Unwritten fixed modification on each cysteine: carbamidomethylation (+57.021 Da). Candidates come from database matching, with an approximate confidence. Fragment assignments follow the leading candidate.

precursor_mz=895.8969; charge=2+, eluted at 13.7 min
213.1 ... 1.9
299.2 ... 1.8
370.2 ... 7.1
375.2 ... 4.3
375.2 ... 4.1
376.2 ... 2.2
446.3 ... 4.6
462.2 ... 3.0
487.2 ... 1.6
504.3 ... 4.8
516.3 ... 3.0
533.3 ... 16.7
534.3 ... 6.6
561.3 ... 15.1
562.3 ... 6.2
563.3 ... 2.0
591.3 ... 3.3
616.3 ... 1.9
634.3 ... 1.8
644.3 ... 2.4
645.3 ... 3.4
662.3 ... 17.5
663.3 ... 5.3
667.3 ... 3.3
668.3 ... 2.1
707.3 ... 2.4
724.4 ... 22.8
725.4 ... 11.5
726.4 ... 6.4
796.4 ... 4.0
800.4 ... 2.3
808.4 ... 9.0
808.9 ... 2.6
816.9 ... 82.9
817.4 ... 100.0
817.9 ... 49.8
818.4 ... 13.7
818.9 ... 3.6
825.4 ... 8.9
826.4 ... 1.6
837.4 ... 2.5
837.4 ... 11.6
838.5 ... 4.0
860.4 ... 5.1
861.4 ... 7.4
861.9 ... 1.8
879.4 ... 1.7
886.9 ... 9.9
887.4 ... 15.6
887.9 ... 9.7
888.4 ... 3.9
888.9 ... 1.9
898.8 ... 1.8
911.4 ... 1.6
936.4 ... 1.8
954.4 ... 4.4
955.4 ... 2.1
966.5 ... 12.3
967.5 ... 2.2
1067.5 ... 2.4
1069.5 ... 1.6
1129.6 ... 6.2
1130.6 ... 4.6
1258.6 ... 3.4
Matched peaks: y3+ at 375.2, y4+ at 446.3, y5+ at 561.3, y6+ at 724.4, y7+ at 837.4, y8+ at 966.5, y9+ at 1129.6, y10+ at 1258.6, y13++ at 816.9, y14++ at 860.4, b4+ at 370.2, b5+ at 533.3, b6+ at 662.3, b7+ at 825.4, b8+ at 954.4, b9+ at 1067.5, y6-NH3+ at 707.3, b5-NH3+ at 516.3, b6-H2O+ at 644.3, b6-NH3+ at 645.3, b7-NH3+ at 808.4, b8-H2O+ at 936.4, p-H2O++ at 886.9, b5+ M+1 at 534.3, y5+ M+1 at 562.3, b6+ M+1 at 663.3, y6+ M+1 at 725.4, b7+ M+1 at 826.4, y7+ M+1 at 838.5, b8+ M+1 at 955.4, y8+ M+1 at 967.5, y9+ M+1 at 1130.6
Putative peptide: ASPNYEYEIYDANNK - 0.99
Monoisotopic mass: 1789.7795 Da
Error: -0.1 ppm
Intensity explained: 53%
Protein: Aminopeptidase Y (APE3, P37302)
Precursor neutral mass: 1789.779 Da
Peptide ends: one end was not made by the enzyme

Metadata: Origin (species): Saccharomyces cerevisiae. Experimental condition: strain: BY4741; material: isolated vacuoles; genotype: wild type; time: stationary phase. Cleaved with trypsin. Fragment masses are of low resolution, good to about 0.5 m/z.